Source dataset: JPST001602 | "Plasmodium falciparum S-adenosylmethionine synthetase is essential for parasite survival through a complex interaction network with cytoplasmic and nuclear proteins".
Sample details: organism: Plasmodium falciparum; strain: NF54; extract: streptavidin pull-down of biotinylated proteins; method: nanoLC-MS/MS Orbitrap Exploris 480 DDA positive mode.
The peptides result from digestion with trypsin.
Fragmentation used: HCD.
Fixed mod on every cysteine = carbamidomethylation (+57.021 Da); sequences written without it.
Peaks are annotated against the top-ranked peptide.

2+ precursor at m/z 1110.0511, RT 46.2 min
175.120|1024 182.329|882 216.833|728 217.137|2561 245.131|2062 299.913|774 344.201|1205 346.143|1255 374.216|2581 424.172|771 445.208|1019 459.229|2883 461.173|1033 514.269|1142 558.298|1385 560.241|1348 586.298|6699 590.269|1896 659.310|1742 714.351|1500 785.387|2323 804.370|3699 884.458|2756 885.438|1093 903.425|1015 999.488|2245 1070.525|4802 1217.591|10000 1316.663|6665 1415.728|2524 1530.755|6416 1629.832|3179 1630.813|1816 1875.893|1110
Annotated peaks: 175.120 = y1, 374.216 = y3, 586.298 = y5, 714.351 = y6, 785.387 = y7, 884.458 = y8, 999.488 = y9, 1070.525 = y10, 1217.591 = y11, 1316.663 = y12, 1415.728 = y13, 1530.755 = y14, 1629.832 = y15, 1875.893 = y17, 245.131 = b2, 344.201 = b3, 459.229 = b4, 590.269 = b5, 804.370 = b7, 903.425 = b8, 217.137 = a2, 346.143 = int(VDM), 461.173 = int(DMVD)
Top hit: MLVDMVDVVFADVAQPDQAR, 0.99
Mass error: +5.1 ppm; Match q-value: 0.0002; Measured neutral mass: 2218.088 Da